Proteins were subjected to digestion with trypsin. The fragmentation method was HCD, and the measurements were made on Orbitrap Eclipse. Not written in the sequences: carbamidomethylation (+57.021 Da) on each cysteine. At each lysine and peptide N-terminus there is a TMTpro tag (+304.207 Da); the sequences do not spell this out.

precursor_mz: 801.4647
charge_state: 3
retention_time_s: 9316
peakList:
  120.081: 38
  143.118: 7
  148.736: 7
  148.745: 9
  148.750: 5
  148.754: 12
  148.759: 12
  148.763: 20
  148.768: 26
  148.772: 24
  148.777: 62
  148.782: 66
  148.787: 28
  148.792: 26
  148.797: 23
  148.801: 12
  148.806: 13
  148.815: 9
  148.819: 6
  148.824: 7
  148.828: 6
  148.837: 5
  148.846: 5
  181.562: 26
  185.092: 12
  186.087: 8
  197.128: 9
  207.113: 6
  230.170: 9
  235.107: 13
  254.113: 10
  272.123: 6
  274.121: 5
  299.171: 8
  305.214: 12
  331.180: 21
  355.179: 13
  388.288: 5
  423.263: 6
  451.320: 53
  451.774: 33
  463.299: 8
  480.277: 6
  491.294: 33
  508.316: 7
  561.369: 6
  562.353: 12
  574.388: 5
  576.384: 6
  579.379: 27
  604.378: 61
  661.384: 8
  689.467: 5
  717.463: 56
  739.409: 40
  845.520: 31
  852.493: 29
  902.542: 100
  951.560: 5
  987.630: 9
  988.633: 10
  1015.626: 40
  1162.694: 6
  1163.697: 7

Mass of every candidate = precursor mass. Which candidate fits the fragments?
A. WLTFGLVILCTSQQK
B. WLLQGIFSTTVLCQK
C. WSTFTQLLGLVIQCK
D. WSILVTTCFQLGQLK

WLLQGIFSTTVLCQK, option B.

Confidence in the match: confident
Labelled peaks: 451.320 is y1+ +K | 579.379 is y2+ +Q | 739.409 is y3+ +C | 852.493 is y4+ +L | 951.560 is y5+ +V | 491.294 is b1+ +W | 604.378 is b2+ +L | 717.463 is b3+ +L | 845.520 is b4+ +Q | 902.542 is b5+ +G | 1015.626 is b6+ +I | 1162.694 is b7+ +F | 561.369 is y2-H2O+ | 562.353 is y2-NH3+ | 463.299 is a1+ | 576.384 is a2+ | 689.467 is a3+ | 987.630 is a6+ | 186.087 is QG internal | 207.113 is FS-CO internal | 235.107 is FS internal | 274.121 is LC internal | 299.171 is LQG internal | 120.081 is F immonium | 305.214 is cleaved tag | 988.633 is a6+ iso1 | 1163.697 is b7+ iso1